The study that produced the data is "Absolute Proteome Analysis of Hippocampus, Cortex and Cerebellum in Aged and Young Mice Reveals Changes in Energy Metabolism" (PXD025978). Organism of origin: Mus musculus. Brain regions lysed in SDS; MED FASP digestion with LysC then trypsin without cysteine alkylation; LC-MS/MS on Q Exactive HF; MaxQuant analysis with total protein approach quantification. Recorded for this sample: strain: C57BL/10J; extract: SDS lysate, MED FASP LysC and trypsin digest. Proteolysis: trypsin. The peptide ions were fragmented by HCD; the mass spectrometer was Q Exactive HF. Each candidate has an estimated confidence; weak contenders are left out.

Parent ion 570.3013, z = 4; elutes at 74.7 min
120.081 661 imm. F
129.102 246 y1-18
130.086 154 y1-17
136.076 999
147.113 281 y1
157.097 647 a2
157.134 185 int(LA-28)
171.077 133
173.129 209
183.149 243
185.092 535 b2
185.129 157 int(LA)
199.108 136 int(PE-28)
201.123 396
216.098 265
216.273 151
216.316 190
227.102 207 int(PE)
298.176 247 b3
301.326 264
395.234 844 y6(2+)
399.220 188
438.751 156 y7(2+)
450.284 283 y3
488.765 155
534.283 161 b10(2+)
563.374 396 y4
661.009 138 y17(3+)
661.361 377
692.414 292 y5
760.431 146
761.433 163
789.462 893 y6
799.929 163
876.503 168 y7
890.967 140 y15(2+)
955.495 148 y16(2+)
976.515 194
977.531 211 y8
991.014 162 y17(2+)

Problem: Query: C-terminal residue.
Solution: Lysine, K.

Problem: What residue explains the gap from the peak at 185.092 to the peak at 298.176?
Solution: The spacing comes out at 113.084. That corresponds to leucine or isoleucine (L/I), residue mass 113.084.

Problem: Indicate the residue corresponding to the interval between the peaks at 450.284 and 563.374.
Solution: Measured gap 113.090 versus residue mass 113.084: a match to leucine or isoleucine (L/I).

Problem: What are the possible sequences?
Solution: SPLAEEGRLNFSTSPEIFRK - 99%

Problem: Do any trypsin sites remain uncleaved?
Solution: The peptide has 2, after R8 and R19.

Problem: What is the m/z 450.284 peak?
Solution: You are looking at y3 at m/z 450.284, which corresponds to the last 3 residues (FRK), charge 1+.

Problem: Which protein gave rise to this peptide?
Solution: La-related protein 6 (Larp6, Q8BN59), residues 396 to 415 (shared; other genes: 1).